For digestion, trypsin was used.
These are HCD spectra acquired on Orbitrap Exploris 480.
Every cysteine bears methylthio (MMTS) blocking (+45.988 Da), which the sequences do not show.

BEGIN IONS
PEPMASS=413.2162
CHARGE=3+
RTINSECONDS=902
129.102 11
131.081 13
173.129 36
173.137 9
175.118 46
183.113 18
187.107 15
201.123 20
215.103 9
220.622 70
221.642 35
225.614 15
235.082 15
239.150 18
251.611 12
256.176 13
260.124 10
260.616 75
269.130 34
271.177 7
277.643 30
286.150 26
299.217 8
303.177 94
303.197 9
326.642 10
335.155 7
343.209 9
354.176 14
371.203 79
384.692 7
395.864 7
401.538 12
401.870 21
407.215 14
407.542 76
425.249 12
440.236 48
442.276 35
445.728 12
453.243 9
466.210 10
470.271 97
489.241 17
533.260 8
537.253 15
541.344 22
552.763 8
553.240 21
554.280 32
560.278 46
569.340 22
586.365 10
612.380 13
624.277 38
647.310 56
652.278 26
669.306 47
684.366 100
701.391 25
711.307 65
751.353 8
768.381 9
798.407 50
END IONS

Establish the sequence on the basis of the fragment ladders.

Precursor record: m/z 413.2162 | charge 3+ | neutral mass 1236.627 Da.

y series, C-terminal residue first, counted from water plus a proton (19.018):
y1 175.118: +156.100 = R
y2 303.177: +128.059 = Q
y3 440.236: +137.059 = H
y4 554.280: +114.044 = N
y5 669.306: +115.026 = D
MH+ exceeds the last y ion by 568.33, corresponding to residues not identified by this step

Start at 1.007 (a proton) and follow the b series from the N-terminus:
b2 256.176: +255.169 = a mass that would fit R + V
b3 371.203: +115.027 = D
b4 470.271: +99.068 = V
b5 569.340: +99.069 = V
b6 684.366: +115.026 = D
b7 798.407: +114.041 = N
Last b -> MH+ - H2O (whole peptide): 421.22 = residues not identified by this step

The steps fix (255.169 Da)DVVDNHQR, where a mass stands for residues that they leave open.

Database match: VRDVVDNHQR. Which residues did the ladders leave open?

Gap 255.169 -> VR (255.170)
Total: 1236.632 Da calculated, 1236.627 Da from the precursor.

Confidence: 99%
Marked peaks:
mz,ion
175.118,y1
187.107,int. DV-CO
215.103,int. DV
220.622,y3²⁺
239.150,b2-NH3
256.176,b2
269.130,y4-NH3²⁺
277.643,y4²⁺
286.150,y2-NH3
303.177,y2
326.642,y5-NH3²⁺
335.155,y5²⁺
343.209,a3
354.176,b3-NH3
371.203,b3
384.692,y6²⁺
407.215,parent-H2O³⁺
407.542,parent-NH3³⁺
440.236,y3
442.276,a4
453.243,b4-NH3
470.271,b4
537.253,y4-NH3
541.344,a5
554.280,y4
569.340,b5
652.278,y5-NH3
669.306,y5
684.366,b6
751.353,y6-NH3
798.407,b7